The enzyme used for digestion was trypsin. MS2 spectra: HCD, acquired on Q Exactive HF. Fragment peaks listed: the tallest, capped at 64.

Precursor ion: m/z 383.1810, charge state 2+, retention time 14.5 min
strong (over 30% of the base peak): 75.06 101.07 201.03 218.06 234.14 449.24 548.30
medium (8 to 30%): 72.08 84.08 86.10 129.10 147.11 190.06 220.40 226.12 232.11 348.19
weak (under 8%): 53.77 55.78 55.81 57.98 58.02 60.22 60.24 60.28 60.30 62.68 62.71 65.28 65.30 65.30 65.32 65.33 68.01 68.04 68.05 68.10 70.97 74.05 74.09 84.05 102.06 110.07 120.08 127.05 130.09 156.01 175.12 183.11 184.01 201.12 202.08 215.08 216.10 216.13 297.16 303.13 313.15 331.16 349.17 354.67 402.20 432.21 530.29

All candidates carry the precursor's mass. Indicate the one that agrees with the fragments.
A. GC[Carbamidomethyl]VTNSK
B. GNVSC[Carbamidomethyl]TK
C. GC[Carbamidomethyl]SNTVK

A: GC[Carbamidomethyl]VTNSK. Tally of matched b and y ions: 7 for A, 2 for B and 4 for C.

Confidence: 0.99
Fragment annotation:
y1: 147.11
y2: 234.14
y3: 348.19
y4: 449.24
y5: 548.30
y6(2+): 354.67
b2: 218.06
y1-18: 129.10
y1-17: 130.09
y2-18: 216.13
y3-17: 331.16
y4-17: 432.21
y5-18: 530.29
a2: 190.06
internal-VT-18: 183.11
internal-VT: 201.12
internal-NS: 202.08
internal-TN: 216.10
internal-TNS: 303.13
internal-VTNS: 402.20
Imm-V: 72.08
Imm-K-17: 84.08